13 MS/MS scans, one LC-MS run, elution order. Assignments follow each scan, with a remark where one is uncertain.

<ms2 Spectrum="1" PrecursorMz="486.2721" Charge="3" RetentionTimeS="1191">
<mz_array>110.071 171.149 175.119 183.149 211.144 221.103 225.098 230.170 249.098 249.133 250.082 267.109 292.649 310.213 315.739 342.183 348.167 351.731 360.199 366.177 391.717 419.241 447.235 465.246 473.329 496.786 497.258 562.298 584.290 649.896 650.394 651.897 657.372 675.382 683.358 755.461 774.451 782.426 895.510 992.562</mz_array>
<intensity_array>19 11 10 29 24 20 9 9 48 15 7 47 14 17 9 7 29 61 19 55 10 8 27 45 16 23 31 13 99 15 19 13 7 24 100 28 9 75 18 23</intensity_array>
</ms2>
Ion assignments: 175.119: y1, 360.199: y3, 497.258: y4, 249.133: y4++, 584.290: y5, 292.649: y5++, 683.358: y6, 342.183: y6++, 782.426: y7, 391.717: y7++, 895.510: y8, 992.562: y9, 496.786: y9++, 267.109: b2, 366.177: b3, 465.246: b4, 562.298: b5, 675.382: b6, 774.451: b7, 249.098: b2-H2O, 348.167: b3-H2O, 447.235: b4-H2O, 657.372: b6-H2O, 183.149: PI-CO internal, 211.144: PI internal, 225.098: SH internal, 310.213: VPI internal, 110.071: H immonium
Best match: EHVVPIVVSHNAR
Probability: 0.99
Modifications: none | Chemical formula: C64H105N21O18 | Explained intensity: 80%

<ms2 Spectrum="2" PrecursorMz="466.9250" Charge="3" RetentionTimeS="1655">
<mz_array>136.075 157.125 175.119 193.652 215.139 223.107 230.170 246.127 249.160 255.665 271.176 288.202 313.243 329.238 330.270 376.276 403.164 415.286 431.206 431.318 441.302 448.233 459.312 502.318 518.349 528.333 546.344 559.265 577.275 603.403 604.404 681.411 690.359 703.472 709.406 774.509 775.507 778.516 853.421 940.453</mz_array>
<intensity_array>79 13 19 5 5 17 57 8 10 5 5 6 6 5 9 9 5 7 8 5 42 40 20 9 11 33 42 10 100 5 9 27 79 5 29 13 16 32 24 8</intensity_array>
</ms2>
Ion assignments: 175.119: y1, 288.202: y2, 448.233: y3, 577.275: y4, 690.359: y5, 853.421: y6, 940.453: y7, 459.312: b2, 546.344: b3, 709.406: b4, 271.176: y2-NH3, 431.206: y3-NH3, 559.265: y4-H2O, 441.302: b2-H2O, 528.333: b3-H2O, 330.270: a1, 431.318: a2, 518.349: a3, 681.411: a4, 403.164: LEC[Carbamidomethyl] internal, 136.075: Y immonium, 230.170: cleaved tag
Best match: K[TMT6plex]TSYLEC[Carbamidomethyl]IR
Probability: 0.95
Modifications: a TMT 6/10/11-plex tag on K1 and carbamidomethylation on C7 | Chemical formula: C58[13C]4H104N15[15N]O18S | Explained intensity: 79%

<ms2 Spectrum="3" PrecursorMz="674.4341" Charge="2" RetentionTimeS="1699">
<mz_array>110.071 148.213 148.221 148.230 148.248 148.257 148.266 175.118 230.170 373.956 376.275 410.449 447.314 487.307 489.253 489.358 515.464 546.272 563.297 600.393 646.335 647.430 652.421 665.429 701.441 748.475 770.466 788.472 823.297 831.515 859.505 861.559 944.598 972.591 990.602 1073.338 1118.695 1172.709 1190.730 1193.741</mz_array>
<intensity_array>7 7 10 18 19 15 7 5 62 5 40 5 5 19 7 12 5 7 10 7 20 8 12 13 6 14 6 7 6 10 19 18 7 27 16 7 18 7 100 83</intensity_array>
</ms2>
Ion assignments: 376.275: y1, 489.358: y2, 647.430: y4, 748.475: y5, 861.559: y6, 990.602: y7, 487.307: b2, 600.393: b3, 701.441: b4, 788.472: b5, 859.505: b6, 972.591: b7, 770.466: b5-H2O, 831.515: a6, 944.598: a7, 665.429: p-H2O++, 230.170: cleaved tag
Best match: [TMT6plex]-KELTSALK[TMT6plex]
Probability: 0.55
Alternatives: K[TMT6plex]ELTSALK[TMT6plex] (prob. 0.40)

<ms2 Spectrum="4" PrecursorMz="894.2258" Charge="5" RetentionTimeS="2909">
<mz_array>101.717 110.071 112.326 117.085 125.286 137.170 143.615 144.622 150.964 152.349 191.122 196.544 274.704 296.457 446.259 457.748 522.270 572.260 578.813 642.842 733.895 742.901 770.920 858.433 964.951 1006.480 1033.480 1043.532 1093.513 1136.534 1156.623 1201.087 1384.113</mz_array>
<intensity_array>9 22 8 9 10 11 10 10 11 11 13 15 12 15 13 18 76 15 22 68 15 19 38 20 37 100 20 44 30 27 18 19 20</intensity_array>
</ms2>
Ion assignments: 1006.480: y9, 1093.513: y10, 964.951: y18++, 1033.480: y19++, 1384.113: y25++, 457.748: b7++, 1043.532: b8, 522.270: b8++, 1156.623: b9, 578.813: b9++, 642.842: b10++, 742.901: b12++, 1201.087: b20++, 733.895: b12-H2O++, 110.071: H immonium
Best match: [TMT6plex]-REDAAAAEIQLSSQSPMEEQHPDALSSQHSPSTQTESTR via the M+1 peak
Probability: 0.90
Modifications: a TMT 6/10/11-plex tag on the N-terminus | Chemical formula: C179[13C]4H294N55[15N]O72S | Explained intensity: 67%

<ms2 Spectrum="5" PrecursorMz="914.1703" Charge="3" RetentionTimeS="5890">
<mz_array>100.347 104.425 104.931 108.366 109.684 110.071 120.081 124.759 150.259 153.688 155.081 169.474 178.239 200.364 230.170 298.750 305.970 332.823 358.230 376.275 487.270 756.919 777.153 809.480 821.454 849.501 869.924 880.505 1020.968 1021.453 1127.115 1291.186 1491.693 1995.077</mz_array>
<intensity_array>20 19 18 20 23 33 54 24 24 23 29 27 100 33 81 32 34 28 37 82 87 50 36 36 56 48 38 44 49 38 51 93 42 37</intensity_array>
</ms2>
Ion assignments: 376.275: y1, 809.480: y5, 880.505: y6, 849.501: y11++, 1127.115: y17++, 358.230: b1, 487.270: b2, 756.919: b10++, 821.454: b11++, 1995.077: y14-NH3, 155.081: PG internal, 120.081: F immonium, 230.170: cleaved tag
Best match: [TMT6plex]-QEPGSNAEIK[TMT6plex]EFAAGYNVK[TMT6plex] via the M+1 peak
Probability: 0.90
Modifications: a TMT 6/10/11-plex tag on the N-terminus, a TMT 6/10/11-plex tag on K10 and a TMT 6/10/11-plex tag on K19 | Chemical formula: C114[13C]12H198N27[15N]3O37 | Explained intensity: 48%

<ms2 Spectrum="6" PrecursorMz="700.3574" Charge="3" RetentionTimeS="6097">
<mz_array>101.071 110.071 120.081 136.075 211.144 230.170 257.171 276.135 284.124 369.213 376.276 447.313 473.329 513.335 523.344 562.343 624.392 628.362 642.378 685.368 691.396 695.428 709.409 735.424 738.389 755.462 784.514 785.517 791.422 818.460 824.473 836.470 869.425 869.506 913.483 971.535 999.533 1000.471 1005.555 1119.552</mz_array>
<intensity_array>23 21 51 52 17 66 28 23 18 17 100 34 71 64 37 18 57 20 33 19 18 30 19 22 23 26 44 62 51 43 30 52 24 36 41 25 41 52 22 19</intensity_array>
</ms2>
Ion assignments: 376.276: y1, 523.344: y2, 624.392: y3, 695.428: y4, 824.473: y5, 738.389: b6, 869.425: b7, 1000.471: b8, 101.071: Q immonium, 120.081: F immonium, 230.170: cleaved tag
Best match: EQRPVQMMFQEATFK[TMT6plex]
Probability: 0.99
Modifications: a TMT 6/10/11-plex tag on K15 | Chemical formula: C90[13C]4H148N23[15N]O26S2 | Explained intensity: 34%

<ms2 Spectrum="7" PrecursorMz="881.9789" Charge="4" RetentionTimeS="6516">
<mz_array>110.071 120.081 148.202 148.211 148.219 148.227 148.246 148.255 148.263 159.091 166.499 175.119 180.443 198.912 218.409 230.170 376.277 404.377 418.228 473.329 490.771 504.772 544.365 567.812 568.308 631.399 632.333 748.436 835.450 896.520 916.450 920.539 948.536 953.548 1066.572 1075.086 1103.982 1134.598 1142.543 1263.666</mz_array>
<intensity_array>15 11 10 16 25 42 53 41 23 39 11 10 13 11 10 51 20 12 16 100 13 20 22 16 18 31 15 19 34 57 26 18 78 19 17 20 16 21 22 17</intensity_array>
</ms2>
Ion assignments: 376.277: y1, 473.329: y2, 544.365: y3, 631.399: y4, 1066.572: y8, 896.520: y13++, 953.548: y14++, 1075.086: y16++, 835.450: b6, 418.228: b6++, 948.536: b7, 567.812: b8++, 1263.666: b9, 632.333: b9++, 920.539: a7, 120.081: F immonium, 159.091: W immonium, 230.170: cleaved tag
Best match: K[TMT6plex]GFSEGLWEIENNPTVK[TMT6plex]ASGYQSAPK[TMT6plex]
Probability: 0.70
Alternatives: [TMT6plex]-KGFSEGLWEIENNPTVK[TMT6plex]ASGYQSAPK[TMT6plex] (prob. 0.20)

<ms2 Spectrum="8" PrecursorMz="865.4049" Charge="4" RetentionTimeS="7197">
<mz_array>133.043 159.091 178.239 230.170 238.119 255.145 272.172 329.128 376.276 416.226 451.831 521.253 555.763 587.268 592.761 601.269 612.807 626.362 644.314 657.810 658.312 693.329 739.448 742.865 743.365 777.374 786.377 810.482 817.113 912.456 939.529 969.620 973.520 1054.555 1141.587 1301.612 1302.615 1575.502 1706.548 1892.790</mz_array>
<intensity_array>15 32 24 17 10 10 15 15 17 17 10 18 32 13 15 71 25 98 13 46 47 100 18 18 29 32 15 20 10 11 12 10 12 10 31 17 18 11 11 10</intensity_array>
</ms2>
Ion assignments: 272.172: y2, 416.226: y4, 626.362: y6, 739.448: y7, 810.482: y8, 939.529: y9, 1054.555: y10, 1141.587: y11, 1301.612: y12, 912.456: b6, 521.253: b7++, 601.269: b8++, 657.810: b9++, 693.329: b10++, 742.865: b11++, 786.377: b12++, 255.145: y2-NH3, 592.761: b8-NH3++, 777.374: b12-H2O++, 329.128: PAC[Carbamidomethyl] internal, 133.043: C(cam) immonium, 159.091: W immonium, 230.170: cleaved tag, 658.312: b9++ M+1, 743.365: b11++ M+1, 1302.615: y12 M+1
Best match: [TMT6plex]-GIHSC[Carbamidomethyl]QEC[Carbamidomethyl]LAVSPAC[Carbamidomethyl]AWC[Carbamidomethyl]SDEALPLGSPR via the M+1 peak
Probability: 0.99
Modifications: a TMT 6/10/11-plex tag on the N-terminus, carbamidomethylation on C5, carbamidomethylation on C8, carbamidomethylation on C15 and carbamidomethylation on C18 | Chemical formula: C142[13C]4H230N41[15N]O47S4 | Explained intensity: 78%

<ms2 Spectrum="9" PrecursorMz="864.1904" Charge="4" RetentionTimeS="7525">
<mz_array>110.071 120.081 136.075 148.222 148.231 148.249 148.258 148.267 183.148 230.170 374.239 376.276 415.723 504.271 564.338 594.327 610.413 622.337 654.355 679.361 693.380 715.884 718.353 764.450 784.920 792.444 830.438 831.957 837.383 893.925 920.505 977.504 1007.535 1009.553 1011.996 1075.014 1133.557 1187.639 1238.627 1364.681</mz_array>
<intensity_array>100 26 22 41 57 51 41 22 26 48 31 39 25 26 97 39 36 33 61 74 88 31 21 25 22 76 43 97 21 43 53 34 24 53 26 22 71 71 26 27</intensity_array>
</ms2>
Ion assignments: 376.276: y1, 564.338: y3, 693.380: y4, 830.438: y5, 415.723: y5++, 977.504: y6, 1187.639: y8, 594.327: y8++, 715.884: y11++, 622.337: b3, 679.361: b4, 792.444: b5, 920.505: b6, 1007.535: b7, 1364.681: b10, 1011.996: b15++, 1133.557: b18++, 1238.627: b20++, 1075.014: b17-H2O++, 764.450: a5, 110.071: H immonium, 120.081: F immonium, 136.075: Y immonium, 230.170: cleaved tag
Best match: [TMT6plex]-TYQGLQSLDEVC[Carbamidomethyl]VYHSGVPIFHEGMK[TMT6plex] via the M+1 peak
Probability: 0.99
Modifications: a TMT 6/10/11-plex tag on the N-terminus, carbamidomethylation on C12 and a TMT 6/10/11-plex tag on K26 | Chemical formula: C149[13C]8H240N36[15N]2O45S2 | Explained intensity: 63%

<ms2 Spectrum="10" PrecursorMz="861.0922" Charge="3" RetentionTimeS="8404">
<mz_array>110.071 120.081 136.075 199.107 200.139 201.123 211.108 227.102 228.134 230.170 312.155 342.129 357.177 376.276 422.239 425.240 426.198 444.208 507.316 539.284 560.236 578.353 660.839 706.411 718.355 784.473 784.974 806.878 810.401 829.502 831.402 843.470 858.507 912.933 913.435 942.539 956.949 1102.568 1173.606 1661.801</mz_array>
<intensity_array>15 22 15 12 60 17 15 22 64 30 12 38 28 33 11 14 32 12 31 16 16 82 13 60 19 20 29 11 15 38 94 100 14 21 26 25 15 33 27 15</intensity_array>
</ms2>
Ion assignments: 376.276: y1, 507.316: y2, 578.353: y3, 706.411: y4, 843.470: y5, 422.239: y5++, 942.539: y6, 1102.568: y7, 1173.606: y8, 660.839: y9++, 718.355: y10++, 1661.801: y12, 831.402: y12++, 912.933: y13++, 228.134: b2, 357.177: b3, 444.208: b4, 211.108: b2-NH3, 426.198: b4-H2O, 539.284: b5-H2O, 200.139: a2, 199.107: PE-CO internal, 201.123: SL internal, 227.102: PE internal, 342.129: PED internal, 560.236: PEDFA internal, 110.071: H immonium, 120.081: F immonium, 136.075: Y immonium, 230.170: cleaved tag, 913.435: y13++ M+1
Best match: NLESLLSYPEDFAC[Carbamidomethyl]VHQAMK[TMT6plex]
Probability: 0.99
Modifications: carbamidomethylation on C14 and a TMT 6/10/11-plex tag on K20 | Chemical formula: C111[13C]4H178N27[15N]O35S2 | Explained intensity: 86%

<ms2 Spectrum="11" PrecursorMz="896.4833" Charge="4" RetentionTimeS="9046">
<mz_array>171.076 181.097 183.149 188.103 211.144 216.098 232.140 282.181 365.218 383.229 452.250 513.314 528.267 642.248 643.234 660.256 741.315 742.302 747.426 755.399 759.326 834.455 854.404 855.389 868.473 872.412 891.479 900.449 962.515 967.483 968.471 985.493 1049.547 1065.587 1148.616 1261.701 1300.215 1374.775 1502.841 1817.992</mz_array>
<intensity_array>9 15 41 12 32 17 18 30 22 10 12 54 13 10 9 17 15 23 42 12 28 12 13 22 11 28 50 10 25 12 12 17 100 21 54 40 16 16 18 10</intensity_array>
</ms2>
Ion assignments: 232.140: y2, 513.314: y5, 747.426: y7, 834.455: y8, 891.479: y9, 962.515: y10, 1049.547: y11, 1148.616: y12, 1261.701: y13, 1374.775: y14, 1502.841: y15, 1817.992: y18, 216.098: b2, 660.256: b7, 759.326: b8, 872.412: b9, 985.493: b10, 642.248: b7-H2O, 643.234: b7-NH3, 741.315: b8-H2O, 742.302: b8-NH3, 854.404: b9-H2O, 855.389: b9-NH3, 967.483: b10-H2O, 968.471: b10-NH3, 188.103: a2, 183.149: IP-CO internal, 211.144: IP internal, 282.181: PIA internal, 383.229: PIAT internal, 528.267: PTISE internal
Best match: NTDGSGQVIIPIATSPTISEVQLLVSAGSPHPAIGR
Probability: 0.90
Modifications: none | Chemical formula: C156H260N44O52 | Explained intensity: 86%

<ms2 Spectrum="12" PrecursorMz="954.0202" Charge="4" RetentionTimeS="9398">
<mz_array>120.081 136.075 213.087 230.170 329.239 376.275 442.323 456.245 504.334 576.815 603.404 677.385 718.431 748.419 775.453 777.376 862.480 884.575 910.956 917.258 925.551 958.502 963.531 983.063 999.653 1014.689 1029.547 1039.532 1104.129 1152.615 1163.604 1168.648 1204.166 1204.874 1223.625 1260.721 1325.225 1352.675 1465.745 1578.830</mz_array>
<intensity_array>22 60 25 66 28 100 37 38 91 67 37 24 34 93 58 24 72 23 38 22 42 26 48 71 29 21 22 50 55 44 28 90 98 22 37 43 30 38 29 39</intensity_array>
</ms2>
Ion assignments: 376.275: y1, 504.334: y2, 603.404: y3, 718.431: y4, 775.453: y5, 862.480: y6, 963.531: y7, 1163.604: y9, 677.385: b4, 748.419: b5, 1039.532: b7, 1152.615: b8, 925.551: b12++, 983.063: b13++, 1104.129: b15++, 1168.648: b16++, 1204.166: b17++, 1260.721: b18++, 1325.225: b19++, 120.081: F immonium, 136.075: Y immonium, 230.170: cleaved tag
Best match: [TMT6plex]-ATFQAYQILINK[TMT6plex]DIEEAIEAETSGDVQK[TMT6plex] via the M+1 peak
Probability: 0.99
Modifications: a TMT 6/10/11-plex tag on the N-terminus, a TMT 6/10/11-plex tag on K12 and a TMT 6/10/11-plex tag on K28 | Chemical formula: C161[13C]12H278N37[15N]3O55 | Explained intensity: 69%

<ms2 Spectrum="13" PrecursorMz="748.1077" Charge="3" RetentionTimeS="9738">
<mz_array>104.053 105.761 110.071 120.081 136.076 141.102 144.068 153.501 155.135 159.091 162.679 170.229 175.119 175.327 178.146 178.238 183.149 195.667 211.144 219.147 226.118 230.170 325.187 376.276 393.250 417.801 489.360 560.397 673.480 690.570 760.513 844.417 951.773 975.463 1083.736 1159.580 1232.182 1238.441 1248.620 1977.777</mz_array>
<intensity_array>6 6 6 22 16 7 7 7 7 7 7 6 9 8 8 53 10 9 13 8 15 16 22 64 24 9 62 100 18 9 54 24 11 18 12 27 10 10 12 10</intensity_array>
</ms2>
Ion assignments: 376.276: y1, 489.360: y2, 560.397: y3, 673.480: y4, 760.513: y5, 1083.736: y8, 844.417: b7, 975.463: b8, 1159.580: b10, 183.149: PL-CO internal, 211.144: PL internal, 226.118: PQ internal, 325.187: PQV internal, 104.053: M immonium, 136.076: Y immonium, 230.170: cleaved tag
Best match: IYQDPQVMLAPLISIALK[TMT6plex]
Probability: 0.90
Modifications: a TMT 6/10/11-plex tag on K18 | Chemical formula: C102[13C]4H177N22[15N]O27S | Explained intensity: 64%

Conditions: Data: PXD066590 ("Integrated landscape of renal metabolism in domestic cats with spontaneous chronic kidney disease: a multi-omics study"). Species: Felis catus. The sample: material: kidney medulla. Digestion was done with trypsin. Mass spectrometer used: Orbitrap Fusion Lumos.